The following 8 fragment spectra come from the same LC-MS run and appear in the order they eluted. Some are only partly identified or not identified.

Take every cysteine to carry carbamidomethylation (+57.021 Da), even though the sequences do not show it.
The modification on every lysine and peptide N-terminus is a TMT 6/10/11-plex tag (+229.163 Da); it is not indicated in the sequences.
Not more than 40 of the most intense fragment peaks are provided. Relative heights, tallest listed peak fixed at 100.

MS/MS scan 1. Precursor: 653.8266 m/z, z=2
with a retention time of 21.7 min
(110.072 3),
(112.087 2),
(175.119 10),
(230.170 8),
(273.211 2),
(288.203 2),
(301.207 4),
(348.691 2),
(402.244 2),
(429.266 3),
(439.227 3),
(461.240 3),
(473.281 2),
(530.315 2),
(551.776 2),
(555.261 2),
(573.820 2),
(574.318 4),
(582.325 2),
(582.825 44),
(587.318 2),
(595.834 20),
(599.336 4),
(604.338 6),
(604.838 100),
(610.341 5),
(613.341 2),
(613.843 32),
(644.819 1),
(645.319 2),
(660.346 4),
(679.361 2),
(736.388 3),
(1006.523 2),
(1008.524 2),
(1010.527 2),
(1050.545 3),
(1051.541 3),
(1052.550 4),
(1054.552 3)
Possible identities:
* AQTS(+79.97)HANLR (confidence 0.98)
Error: -0.5 ppm; Observed mass: 1305.639 Da
Peak labels: [(604.838, "precursor-H3PO4++"), (175.119, "y1+"), (230.170, "whole tag"), (610.341, "y5+"), (599.336, "b4-H3PO4+"), (301.207, "b1+"), (429.266, "b2+"), (110.072, "H immonium"), (736.388, "b5-H3PO4+"), (461.240, "b7-H3PO4++"), (112.087, "R-NH3 immonium"), (288.203, "y2+"), (273.211, "a1+"), (679.361, "y6-H3PO4+"), (402.244, "y3+"), (530.315, "b3+"), (645.319, "precursor-NH3++"), (473.281, "y4+"), (644.819, "precursor-H2O++")]

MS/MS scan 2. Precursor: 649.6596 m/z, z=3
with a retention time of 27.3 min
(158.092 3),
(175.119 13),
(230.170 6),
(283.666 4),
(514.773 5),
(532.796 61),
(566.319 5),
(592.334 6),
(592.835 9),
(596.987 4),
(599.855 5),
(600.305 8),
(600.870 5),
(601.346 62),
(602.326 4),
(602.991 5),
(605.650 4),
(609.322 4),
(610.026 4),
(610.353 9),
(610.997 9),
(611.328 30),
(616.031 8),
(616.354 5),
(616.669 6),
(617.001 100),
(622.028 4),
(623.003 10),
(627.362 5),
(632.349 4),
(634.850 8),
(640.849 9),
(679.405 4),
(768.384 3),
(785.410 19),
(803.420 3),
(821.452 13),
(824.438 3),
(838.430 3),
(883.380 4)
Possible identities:
* RNS(+79.97)TDSRPVSVTYR (confidence 0.50)
* RNST(+79.97)DSRPVSVTYR (confidence 0.10)
The peaks do not settle the modification site.
Observed mass: 1945.957 Da
Peak labels (best match): [(617.001, "precursor-H3PO4+++"), (532.796, "y9++"), (785.410, "b5-H3PO4+"), (821.452, "y7+"), (175.119, "y1+"), (230.170, "whole tag"), (514.773, "b7-H3PO4++"), (883.380, "b5+"), (158.092, "y1-NH3+")]

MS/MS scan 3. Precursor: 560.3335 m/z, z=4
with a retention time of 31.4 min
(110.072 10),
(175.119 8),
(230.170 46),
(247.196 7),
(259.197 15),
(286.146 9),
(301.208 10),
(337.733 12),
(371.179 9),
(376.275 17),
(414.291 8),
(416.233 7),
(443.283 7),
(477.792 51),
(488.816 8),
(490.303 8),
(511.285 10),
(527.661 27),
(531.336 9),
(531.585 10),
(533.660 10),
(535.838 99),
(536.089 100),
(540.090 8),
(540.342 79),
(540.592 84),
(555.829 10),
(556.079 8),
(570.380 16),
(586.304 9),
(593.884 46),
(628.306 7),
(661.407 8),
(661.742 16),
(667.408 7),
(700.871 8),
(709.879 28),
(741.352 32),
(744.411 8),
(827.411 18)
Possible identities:
* SKPNS(+79.97)PILHRPPK (confidence 0.99)
Error: +1.4 ppm; Observed mass: 2237.305 Da
Peak labels: [(536.089, "precursor-H3PO4++++ isotope"), (535.838, "precursor-H3PO4++++"), (477.792, "b5-H3PO4++"), (230.170, "whole tag"), (593.884, "y8++"), (376.275, "y1+"), (570.380, "y3+"), (337.733, "b2++"), (110.072, "H immonium"), (555.829, "precursor-H2O++++"), (556.079, "precursor-NH3++++"), (488.816, "y6++"), (443.283, "b4++")]

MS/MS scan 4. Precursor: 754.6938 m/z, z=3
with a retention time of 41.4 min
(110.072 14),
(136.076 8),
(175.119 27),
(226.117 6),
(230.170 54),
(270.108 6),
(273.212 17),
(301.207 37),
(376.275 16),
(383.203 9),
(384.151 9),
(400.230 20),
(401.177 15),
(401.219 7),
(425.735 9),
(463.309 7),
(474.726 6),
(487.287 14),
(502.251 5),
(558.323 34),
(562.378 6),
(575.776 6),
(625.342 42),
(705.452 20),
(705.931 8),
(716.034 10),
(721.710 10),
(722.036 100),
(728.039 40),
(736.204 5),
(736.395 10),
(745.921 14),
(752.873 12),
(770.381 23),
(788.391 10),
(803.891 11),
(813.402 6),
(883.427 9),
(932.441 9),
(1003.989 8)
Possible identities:
* AWAPPASSMADRS(+79.97)PQPQR (confidence 0.90)
Error: -0.9 ppm; Observed mass: 2261.060 Da
Peak labels: [(722.036, "precursor-H3PO4+++"), (230.170, "whole tag"), (625.342, "y5+"), (301.207, "b1+"), (558.323, "b3+"), (175.119, "y1+"), (770.381, "b13-H3PO4++"), (400.230, "y3+"), (273.212, "a1+"), (487.287, "b2+"), (803.891, "y15-H3PO4++"), (932.441, "y17-H3PO4++"), (425.735, "y7-H3PO4++"), (383.203, "y3-NH3+"), (226.117, "PQ internal"), (474.726, "y7++")]

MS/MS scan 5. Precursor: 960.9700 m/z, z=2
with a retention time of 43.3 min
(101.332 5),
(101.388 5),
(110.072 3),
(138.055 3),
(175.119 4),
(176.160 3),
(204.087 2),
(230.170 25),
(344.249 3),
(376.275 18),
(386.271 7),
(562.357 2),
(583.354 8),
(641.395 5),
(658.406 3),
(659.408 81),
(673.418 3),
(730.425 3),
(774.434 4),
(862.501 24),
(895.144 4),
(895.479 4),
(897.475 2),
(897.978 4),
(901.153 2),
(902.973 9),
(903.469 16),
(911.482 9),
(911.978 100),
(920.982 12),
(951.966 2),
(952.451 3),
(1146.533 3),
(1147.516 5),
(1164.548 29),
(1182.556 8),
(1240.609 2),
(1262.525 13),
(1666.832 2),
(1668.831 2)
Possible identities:
* RQS(+79.97)SSYEDPWK (confidence 0.95)
Error: +3.6 ppm; Observed mass: 1919.925 Da
Peak labels: [(911.978, "precursor-H3PO4++"), (659.408, "y3+"), (1164.548, "b8-H3PO4+"), (230.170, "whole tag"), (376.275, "y1+"), (903.469, "y5+"), (1262.525, "b8+"), (583.354, "b3-H3PO4+"), (386.271, "b1+"), (641.395, "y3-H2O+"), (774.434, "y4+"), (952.451, "precursor-NH3++"), (1240.609, "y8+"), (562.357, "y2+"), (951.966, "precursor-H2O++")]

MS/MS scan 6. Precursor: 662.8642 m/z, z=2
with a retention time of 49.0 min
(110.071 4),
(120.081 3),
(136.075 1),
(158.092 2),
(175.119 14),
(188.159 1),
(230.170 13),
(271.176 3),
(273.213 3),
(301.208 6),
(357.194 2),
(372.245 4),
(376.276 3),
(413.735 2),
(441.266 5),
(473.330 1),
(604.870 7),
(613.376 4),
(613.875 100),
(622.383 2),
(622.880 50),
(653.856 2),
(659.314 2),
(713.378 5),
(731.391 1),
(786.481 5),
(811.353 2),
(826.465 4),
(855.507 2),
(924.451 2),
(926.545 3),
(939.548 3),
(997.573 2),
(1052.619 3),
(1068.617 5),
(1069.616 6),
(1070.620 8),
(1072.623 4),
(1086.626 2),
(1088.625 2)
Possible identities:
* AAS(+79.97)SANLLLR (confidence 0.99)
Error: +1.8 ppm; Observed mass: 1323.714 Da
Peak labels: [(613.875, "precursor-H3PO4++"), (175.119, "y1+"), (230.170, "whole tag"), (301.208, "b1+"), (441.266, "b3-H3PO4+"), (713.378, "b6-H3PO4+"), (786.481, "y7+"), (372.245, "b2+"), (826.465, "b7-H3PO4+"), (926.545, "y9-H3PO4+"), (939.548, "b8-H3PO4+"), (273.213, "a1+"), (271.176, "y2-NH3+"), (855.507, "y8-H3PO4+"), (811.353, "b6+"), (158.092, "y1-NH3+"), (653.856, "precursor-H2O++")]

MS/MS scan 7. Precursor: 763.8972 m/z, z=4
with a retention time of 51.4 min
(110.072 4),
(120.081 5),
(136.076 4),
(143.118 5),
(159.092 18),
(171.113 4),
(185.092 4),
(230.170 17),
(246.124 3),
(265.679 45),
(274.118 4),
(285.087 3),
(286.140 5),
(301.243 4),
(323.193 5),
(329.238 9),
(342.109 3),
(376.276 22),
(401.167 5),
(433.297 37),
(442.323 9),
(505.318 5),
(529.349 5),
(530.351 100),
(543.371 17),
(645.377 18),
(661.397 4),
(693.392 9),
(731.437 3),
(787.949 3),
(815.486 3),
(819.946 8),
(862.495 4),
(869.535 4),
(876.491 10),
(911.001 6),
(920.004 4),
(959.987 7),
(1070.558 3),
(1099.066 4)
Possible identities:
* VLTPTQVM(+15.99)NRPSS(+79.97)ISWDGLDPGK (confidence 0.50)
* VLTPTQVM(+15.99)NRPS(+79.97)SISWDGLDPGK (confidence 0.45)
The peaks do not settle the modification site.
Observed mass: 3051.560 Da
Peak labels (best match): [(530.351, "y3+"), (265.679, "y3++"), (433.297, "y2+"), (376.276, "y1+"), (159.092, "W immonium"), (645.377, "y4+"), (543.371, "b3+"), (230.170, "whole tag"), (876.491, "b14-H3PO4++"), (693.392, "b10++"), (329.238, "b1+"), (442.323, "b2+"), (819.946, "b13-H3PO4++"), (959.987, "b15-H2O++"), (323.193, "y4++"), (401.167, "DGLD internal"), (286.140, "DGL internal"), (143.118, "GL-CO internal"), (185.092, "PS internal"), (301.243, "a1+"), (1099.066, "b18-H3PO4++"), (920.004, "b15-H3PO4++"), (869.535, "b6+"), (274.118, "SW internal"), (171.113, "GL internal"), (815.486, "y6+"), (1070.558, "b17-H3PO4++"), (246.124, "SW-CO internal")]

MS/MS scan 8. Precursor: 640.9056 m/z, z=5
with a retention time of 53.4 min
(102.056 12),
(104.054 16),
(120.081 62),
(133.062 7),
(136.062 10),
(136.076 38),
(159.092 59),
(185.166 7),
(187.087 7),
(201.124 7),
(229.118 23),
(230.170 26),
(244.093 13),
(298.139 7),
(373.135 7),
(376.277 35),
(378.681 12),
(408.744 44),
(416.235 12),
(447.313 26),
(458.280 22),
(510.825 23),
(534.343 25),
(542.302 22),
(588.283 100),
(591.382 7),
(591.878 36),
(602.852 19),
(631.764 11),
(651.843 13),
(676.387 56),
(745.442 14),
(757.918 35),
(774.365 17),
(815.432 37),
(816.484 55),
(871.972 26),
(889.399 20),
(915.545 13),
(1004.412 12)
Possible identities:
* ADGDWDDQEVLDYFS(+79.97)DKESAK (confidence 0.98)
Error: +2.3 ppm; Observed mass: 3199.492 Da
Peak labels: [(588.283, "b4+"), (120.081, "F immonium"), (159.092, "W immonium"), (676.387, "y8-H3PO4++"), (136.076, "Y immonium"), (815.432, "y10-H3PO4++"), (757.918, "y9-H3PO4++"), (376.277, "y1+"), (871.972, "y11-H3PO4++"), (230.170, "whole tag"), (447.313, "y2+"), (534.343, "y3+"), (229.118, "EV internal"), (510.825, "y5++"), (889.399, "b6+"), (602.852, "y7-H3PO4++"), (774.365, "b5+"), (651.843, "y7++"), (244.093, "DQ internal"), (1004.412, "b7+"), (102.056, "E immonium"), (416.235, "b2+"), (201.124, "EV-CO internal"), (373.135, "DQE internal")]

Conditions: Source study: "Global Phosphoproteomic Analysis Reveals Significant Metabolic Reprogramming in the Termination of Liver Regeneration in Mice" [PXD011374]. Species: Mus musculus. Conditions of this sample: material: liver; extract: phosphopeptides (IMAC enrichment). The proteins underwent trypsin digestion. Peptides were fragmented with HCD and the spectra were recorded on Q Exactive Plus.